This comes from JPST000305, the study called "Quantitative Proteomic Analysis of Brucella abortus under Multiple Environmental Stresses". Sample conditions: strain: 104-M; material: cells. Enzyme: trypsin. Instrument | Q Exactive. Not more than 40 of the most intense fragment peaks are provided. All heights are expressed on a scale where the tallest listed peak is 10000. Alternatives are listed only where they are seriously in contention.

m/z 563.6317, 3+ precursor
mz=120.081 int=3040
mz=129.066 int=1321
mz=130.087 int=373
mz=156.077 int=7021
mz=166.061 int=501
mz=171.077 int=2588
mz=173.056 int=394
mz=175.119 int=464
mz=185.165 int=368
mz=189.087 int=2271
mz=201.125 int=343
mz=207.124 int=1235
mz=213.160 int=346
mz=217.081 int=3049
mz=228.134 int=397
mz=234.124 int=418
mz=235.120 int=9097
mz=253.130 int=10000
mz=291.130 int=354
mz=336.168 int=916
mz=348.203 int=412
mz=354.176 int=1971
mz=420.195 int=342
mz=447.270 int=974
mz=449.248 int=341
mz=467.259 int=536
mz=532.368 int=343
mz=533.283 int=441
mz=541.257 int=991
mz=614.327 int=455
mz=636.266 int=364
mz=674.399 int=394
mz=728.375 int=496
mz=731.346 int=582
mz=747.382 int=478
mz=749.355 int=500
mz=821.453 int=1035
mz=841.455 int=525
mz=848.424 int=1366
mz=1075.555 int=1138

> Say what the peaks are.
[(156.08, "y1+"), (253.13, "y2+"), (354.18, "y3+"), (467.26, "y4+"), (614.33, "y5+"), (728.38, "y6+"), (841.46, "y7+"), (217.08, "b2+"), (636.27, "b6+"), (749.36, "b7+"), (848.42, "b8+"), (1075.56, "b10+"), (235.12, "y2-H2O+"), (336.17, "y3-H2O+"), (449.25, "y4-H2O+"), (731.35, "b7-H2O+"), (189.09, "a2+"), (173.06, "DG internal"), (185.17, "LV-CO internal"), (213.16, "LV internal"), (228.13, "LN internal"), (348.20, "PHL internal"), (420.20, "GQPH internal"), (447.27, "PHLV internal"), (674.40, "PHLVLN internal"), (120.08, "Imm-F")]

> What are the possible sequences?
TDGQPHLVLNFITPH
Confidence in the match: 0.99